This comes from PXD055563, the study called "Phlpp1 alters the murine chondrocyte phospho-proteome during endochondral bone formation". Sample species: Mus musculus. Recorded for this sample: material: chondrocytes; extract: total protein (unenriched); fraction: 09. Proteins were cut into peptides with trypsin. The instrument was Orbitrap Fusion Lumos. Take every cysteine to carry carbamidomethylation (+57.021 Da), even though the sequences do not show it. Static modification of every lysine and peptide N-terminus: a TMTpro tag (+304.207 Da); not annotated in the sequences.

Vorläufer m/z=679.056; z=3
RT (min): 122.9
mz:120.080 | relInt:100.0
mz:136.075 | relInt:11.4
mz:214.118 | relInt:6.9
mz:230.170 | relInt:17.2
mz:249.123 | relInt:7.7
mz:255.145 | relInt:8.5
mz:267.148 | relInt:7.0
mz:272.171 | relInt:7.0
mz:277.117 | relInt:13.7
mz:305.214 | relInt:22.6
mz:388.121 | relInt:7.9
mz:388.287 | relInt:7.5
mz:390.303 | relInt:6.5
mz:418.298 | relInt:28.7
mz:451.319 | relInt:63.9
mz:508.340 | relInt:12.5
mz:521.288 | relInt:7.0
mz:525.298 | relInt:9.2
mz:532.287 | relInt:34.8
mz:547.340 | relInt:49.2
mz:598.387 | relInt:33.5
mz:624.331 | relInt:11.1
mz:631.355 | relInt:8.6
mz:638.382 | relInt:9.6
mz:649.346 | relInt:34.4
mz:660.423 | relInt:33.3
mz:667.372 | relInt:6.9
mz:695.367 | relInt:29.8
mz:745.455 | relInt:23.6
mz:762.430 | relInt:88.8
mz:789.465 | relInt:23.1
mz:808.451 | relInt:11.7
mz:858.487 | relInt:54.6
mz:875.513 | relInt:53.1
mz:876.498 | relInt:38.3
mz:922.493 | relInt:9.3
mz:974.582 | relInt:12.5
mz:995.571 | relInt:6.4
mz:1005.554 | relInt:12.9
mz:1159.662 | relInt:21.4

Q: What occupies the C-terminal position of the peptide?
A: Lysine [K].

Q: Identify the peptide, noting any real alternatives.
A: TDGALLVNAMFFK - confident

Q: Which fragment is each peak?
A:
mz,ion
120.080,imm F
214.118,int(VN)
305.214,whole tag
451.319,y1
521.288,b2
598.387,y2
649.346,b4
745.455,y3
762.430,b5
858.487,y4-H2O
875.513,b6
876.498,y4
974.582,b7
1159.662,b9

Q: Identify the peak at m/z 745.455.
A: For m/z 745.455, the assignment is y3: the last 3 residues (FFK), charge 1+.